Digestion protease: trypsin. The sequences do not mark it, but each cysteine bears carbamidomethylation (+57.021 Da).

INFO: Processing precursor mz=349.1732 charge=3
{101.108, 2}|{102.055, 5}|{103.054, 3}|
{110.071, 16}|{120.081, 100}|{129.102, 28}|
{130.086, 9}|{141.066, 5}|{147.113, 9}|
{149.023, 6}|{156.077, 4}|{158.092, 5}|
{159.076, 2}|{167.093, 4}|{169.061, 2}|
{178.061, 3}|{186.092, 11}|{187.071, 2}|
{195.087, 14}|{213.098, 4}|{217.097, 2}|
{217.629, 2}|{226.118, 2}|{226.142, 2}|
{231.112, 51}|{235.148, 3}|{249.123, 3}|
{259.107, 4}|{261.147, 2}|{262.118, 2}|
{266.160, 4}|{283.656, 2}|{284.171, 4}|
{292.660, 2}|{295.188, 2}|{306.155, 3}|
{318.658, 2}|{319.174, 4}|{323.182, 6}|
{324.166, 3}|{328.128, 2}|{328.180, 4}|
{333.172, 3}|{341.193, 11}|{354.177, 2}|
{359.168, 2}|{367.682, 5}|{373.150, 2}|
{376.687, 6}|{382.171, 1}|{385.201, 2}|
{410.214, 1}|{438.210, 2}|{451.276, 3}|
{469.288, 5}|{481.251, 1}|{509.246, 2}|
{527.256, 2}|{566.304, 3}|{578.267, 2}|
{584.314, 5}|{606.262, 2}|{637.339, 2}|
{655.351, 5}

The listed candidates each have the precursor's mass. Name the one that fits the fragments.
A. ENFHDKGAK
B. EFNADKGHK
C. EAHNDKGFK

Final answer: B, EFNADKGHK. How many b and y ions does each candidate match? 3 for A, 10 for B and 1 for C.

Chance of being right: 99%
Annotation: K immonium at 101.11, a1 at 102.06, H immonium at 110.07, F immonium at 120.08, y1-H2O at 129.10, y1-NH3 at 130.09, y1 at 147.11, internal AD-CO at 159.08, internal GH-CO at 167.09, internal AD at 187.07, internal GH at 195.09, y4 2+ at 235.15, a2 at 249.12, b2-H2O at 259.11, internal FN at 262.12, y2-H2O at 266.16, y5-H2O 2+ at 283.66, y2 at 284.17, y5 2+ at 292.66, y6-H2O 2+ at 319.17, y3-H2O at 323.18, y3-NH3 at 324.17, y6 2+ at 328.18, y3 at 341.19, b3-H2O at 373.15, y7-NH3 2+ at 376.69, y7 2+ at 385.20, internal DKGH at 438.21, y4-H2O at 451.28, y4 at 469.29, y5-H2O at 566.30, y5 at 584.31, y6-H2O at 637.34, y6 at 655.35